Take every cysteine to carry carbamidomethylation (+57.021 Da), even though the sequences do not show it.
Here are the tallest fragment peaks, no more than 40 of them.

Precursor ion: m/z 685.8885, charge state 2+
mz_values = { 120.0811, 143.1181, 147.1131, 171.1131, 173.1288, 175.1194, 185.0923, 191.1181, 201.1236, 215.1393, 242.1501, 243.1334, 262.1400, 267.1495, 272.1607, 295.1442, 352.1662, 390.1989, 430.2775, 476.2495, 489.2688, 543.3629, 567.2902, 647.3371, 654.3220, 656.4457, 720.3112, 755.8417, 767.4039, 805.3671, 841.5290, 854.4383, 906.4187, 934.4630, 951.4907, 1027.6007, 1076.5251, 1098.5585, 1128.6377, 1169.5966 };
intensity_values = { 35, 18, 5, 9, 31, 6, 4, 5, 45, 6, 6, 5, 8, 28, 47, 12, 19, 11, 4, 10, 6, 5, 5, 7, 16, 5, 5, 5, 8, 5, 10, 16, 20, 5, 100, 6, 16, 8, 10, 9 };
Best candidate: LETGEGQLLALAR [probable, 90%]
PTMs: none
Mass error: +4.3 ppm
Share of listed intensity explained: 10%
Bond coverage: 7 of 12
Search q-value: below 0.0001
Order not fixed by the main ion series: L1-E2, G4-E5, G6-Q7, A10-A12
What each peak is:
y11	1128.6377
y8	841.5290
y1	175.1194
y10	1027.6007
a2	215.1393
y6	656.4457
b2	243.1334
y5	543.3629
y4	430.2775
Probably mixed in: SLAFPSISTGAYR (2+, m/z 685.36): b2 201.1236, b3 272.1607, y5 567.2902, y6 654.3220, y7 767.4039, y8 854.4383, y9 951.4907, y10 1098.5585, y11 1169.5966

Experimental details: Source species: Moorella thermoacetica ATCC 39073. Sample details: strain: ATCC 39073. Digestion was done with trypsin. Mass spectrometer Orbitrap Fusion Lumos, fragmentation HCD.